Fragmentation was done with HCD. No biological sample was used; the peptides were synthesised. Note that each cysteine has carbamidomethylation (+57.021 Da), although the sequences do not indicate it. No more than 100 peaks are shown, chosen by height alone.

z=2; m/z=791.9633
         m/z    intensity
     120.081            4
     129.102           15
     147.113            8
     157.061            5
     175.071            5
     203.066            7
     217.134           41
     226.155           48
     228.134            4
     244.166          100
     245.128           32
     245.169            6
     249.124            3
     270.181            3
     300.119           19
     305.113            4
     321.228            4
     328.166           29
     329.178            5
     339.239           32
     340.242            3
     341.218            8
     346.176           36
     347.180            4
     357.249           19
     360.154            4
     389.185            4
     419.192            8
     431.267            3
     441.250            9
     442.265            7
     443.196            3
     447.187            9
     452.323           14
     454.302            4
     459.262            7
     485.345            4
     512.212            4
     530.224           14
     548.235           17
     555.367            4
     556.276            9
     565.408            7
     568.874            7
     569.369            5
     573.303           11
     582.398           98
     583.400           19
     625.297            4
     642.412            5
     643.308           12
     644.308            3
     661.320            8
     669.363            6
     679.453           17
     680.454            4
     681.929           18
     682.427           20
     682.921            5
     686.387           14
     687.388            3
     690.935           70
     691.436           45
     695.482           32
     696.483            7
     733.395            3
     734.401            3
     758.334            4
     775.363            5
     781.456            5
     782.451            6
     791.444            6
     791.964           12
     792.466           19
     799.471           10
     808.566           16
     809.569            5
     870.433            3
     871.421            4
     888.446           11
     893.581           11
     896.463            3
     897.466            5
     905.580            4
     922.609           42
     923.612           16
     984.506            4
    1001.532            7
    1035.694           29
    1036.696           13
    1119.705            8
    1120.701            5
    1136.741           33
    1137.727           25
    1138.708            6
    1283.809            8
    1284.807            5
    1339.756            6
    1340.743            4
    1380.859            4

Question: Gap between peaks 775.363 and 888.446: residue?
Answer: Difference 113.083, in line with leucine or isoleucine (L/I) (residue mass 113.084).

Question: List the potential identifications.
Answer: SDPFTLNLLPKLPK
P(correct): 0.99

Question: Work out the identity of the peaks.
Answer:
Imm-F 120.081
y1-H2O 129.102
y1 147.113
a2 175.071
b2 203.066
PF-CO internal 217.134
y2-H2O 226.155
LN internal 228.134
y2 244.166
PF internal 245.128
y2 iso1 245.169
FT internal 249.124
b3 300.119
PFT-H2O internal 328.166
y3-H2O 339.239
y3-H2O iso1 340.242
LNL internal 341.218
PFT internal 346.176
PFT internal iso1 347.180
y3 357.249
DPF internal 360.154
a4 419.192
TLNL internal 442.265
b4 447.187
LLPK internal 452.323
LNLL internal 454.302
PFTL internal 459.262
y4 485.345
b5-H2O 530.224
b5 548.235
y10++ 568.874
PFTLN internal 573.303
y5 582.398
y5 iso1 583.400
y11++ 642.412
b6-H2O 643.308
b6-H2O iso1 644.308
b6 661.320
y12-H2O++ 681.929
y12-NH3++ 682.427
PFTLNL internal 686.387
PFTLNL internal iso1 687.388
y12++ 690.935
y12++ iso1 691.436
y6 695.482
y6 iso1 696.483
b7-NH3 758.334
b7 775.363
prec++ 791.964
prec++ iso1 792.466
y7 808.566
y7 iso1 809.569
b8-H2O 870.433
b8-NH3 871.421
b8 888.446
y8-NH3 905.580
y8 922.609
y8 iso1 923.612
b9-NH3 984.506
b9 1001.532
y9 1035.694
y9 iso1 1036.696
y10-NH3 1119.705
y10-NH3 iso1 1120.701
y10 1136.741
y11 1283.809
y11 iso1 1284.807
b12 1339.756
y12 1380.859

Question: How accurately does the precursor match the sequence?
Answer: Against the calculated m/z of 791.9638, the error is -0.6 ppm.

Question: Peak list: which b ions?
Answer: b2, b3, b4, b5, b6, b7, b8, b9 and b12.

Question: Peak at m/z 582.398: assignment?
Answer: That's y5 at m/z 582.398, in other words the last 5 residues (PKLPK), charge 1+.